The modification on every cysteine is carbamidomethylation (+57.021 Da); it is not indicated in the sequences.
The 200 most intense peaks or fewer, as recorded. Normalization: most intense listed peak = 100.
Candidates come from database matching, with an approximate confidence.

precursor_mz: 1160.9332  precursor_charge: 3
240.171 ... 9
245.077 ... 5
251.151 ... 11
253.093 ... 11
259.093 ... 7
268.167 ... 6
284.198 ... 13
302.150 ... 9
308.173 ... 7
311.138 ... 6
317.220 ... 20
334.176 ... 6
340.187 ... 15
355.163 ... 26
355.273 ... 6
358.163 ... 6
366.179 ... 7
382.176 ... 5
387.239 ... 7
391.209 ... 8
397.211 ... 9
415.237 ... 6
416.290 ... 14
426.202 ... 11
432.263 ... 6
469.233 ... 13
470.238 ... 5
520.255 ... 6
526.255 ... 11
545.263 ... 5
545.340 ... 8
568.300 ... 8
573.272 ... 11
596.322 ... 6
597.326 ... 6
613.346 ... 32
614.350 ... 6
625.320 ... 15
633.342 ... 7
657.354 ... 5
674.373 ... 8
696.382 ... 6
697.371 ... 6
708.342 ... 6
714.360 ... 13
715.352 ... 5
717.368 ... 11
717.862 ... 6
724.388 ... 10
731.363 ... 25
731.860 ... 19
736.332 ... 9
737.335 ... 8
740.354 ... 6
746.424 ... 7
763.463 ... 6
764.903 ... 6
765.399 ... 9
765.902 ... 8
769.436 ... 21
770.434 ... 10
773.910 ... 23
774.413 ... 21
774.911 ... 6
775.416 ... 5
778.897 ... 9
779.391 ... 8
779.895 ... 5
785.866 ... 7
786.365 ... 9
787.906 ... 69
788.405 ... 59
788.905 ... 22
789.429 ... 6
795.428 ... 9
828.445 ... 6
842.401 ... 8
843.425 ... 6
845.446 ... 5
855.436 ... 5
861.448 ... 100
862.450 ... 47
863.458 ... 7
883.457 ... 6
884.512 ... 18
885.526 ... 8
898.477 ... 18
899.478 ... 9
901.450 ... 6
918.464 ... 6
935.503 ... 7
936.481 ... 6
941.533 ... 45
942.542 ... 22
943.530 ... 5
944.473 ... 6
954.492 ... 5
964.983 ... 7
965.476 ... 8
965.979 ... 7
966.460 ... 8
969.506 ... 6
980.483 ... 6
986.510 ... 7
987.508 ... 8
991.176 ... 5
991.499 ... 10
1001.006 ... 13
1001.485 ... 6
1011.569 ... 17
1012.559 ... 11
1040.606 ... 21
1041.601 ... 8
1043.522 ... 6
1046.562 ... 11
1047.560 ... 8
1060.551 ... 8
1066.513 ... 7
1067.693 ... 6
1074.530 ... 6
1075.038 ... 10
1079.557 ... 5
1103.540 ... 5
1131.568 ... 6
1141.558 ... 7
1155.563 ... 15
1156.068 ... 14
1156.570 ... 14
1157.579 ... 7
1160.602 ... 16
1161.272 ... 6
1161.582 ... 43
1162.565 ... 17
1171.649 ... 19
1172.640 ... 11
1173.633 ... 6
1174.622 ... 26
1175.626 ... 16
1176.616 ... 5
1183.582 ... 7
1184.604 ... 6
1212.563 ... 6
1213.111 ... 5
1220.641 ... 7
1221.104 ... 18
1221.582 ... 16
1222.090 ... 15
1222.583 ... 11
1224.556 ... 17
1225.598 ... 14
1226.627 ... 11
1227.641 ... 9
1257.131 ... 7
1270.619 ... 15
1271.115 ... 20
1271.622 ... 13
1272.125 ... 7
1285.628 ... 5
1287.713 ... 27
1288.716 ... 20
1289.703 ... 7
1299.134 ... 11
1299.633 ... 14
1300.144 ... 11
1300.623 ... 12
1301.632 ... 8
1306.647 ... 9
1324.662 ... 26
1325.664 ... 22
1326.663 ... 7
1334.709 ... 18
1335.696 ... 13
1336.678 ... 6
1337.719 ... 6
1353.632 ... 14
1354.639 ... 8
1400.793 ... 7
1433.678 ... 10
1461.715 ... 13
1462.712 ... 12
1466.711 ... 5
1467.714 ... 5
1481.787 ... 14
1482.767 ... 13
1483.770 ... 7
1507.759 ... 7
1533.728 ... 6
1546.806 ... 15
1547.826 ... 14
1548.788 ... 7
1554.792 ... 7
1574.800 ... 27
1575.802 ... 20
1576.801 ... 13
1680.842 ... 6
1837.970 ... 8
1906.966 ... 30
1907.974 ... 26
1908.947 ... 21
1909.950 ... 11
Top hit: SFREILDGKYDHLPEQAFYMVGPIEEVVAK (high)
Modified residues: none | Elemental formula: C160H242N38O47S | Theoretical neutral mass: 3479.7435 Da | Matched intensity: 52% | Bonds covered: 21 of 29 | Protein match: ATP synthase subunit beta (atpD, A0A0K2G7Z8) | Species: Nitrospira moscoviensis | Observed mass: 3479.778 Da
Peak identities: b7+ 861.448; b13++ 787.906; b13++ M+1 788.405; b7+ M+1 862.450; y9+ 941.533; y17+ 1906.966; b13+ 1574.800; internal PEQ 355.163; y17+ M+1 1907.974; b11+ 1324.662; b12++ 731.363; y9+ M+1 942.542; b13++ M+2 788.905; b11+ M+1 1325.664; y7-H2O+ 769.436; y10+ 1040.606; b21++ M+1 1271.115; y3+ 317.220; b13+ M+1 1575.802; y11+ 1171.649; b12++ M+1 731.860; b20++ 1221.104; y12+ 1334.709; y8+ 884.512; b19++ 1155.563; a13+ 1546.806; b21++ 1270.619; internal LPE 340.187; y13+ 1481.787; b22++ M+1 1299.633; b19++ M+2 1156.570; y4+ 416.290; b19++ M+1 1156.068; b21++ M+2 1271.622; b12+ 1461.715; b13+ M+2 1576.801; internal PIEE 469.233; b12+ M+1 1462.712; internal HL 251.151; b22++ 1299.134; internal PEQAF 573.272; internal PEQA 426.202; b22++ M+2 1300.144; internal DH 253.093; b9+ 1046.562; y7-H2O+ M+1 770.434; internal PEQAFY 736.332; internal GPIE 397.211; b11-H2O+ 1306.647; b13-H2O++ 778.897; b9+ M+1 1047.560; y10+ M+1 1041.601; internal PIEEV 568.300; y6+ 674.373; internal PEQAFY M+1 737.335; b3+ 391.209; y5+ 545.340; internal DHL 366.179; b21++ M+3 1272.125; b5-H2O++ 308.173; b6+ 746.424; b16++ 964.983; b7+ M+2 863.458; b11+ M+2 1326.663; internal EE 259.093; b5+ 633.342; internal EEV 358.163; b4+ 520.255; b20-NH3++ 1212.563; b8+ 918.464; b8-NH3+ 901.450; internal FY 311.138; b10-H2O++ 596.322; internal GPI 268.167; y6-NH3+ 657.354; internal PIEE M+1 470.238; internal AFY 382.176

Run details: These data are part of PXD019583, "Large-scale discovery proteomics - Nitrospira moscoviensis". Sample species: Nitrospira moscoviensis. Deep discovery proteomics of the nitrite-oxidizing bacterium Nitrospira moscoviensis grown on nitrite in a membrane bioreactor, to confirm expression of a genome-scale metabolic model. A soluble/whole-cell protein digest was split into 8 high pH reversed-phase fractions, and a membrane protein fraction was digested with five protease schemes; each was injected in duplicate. Recorded for this sample: strain: M-1; genome: NZ_CP011801.1; material: cells; medium: NOB mineral salts medium with nitrite; setting: membrane bioreactor, steady state; extract: membrane protein fraction (DDM solubilised). Proteins were proteolysed with trypsin. Source instrument: Q Exactive.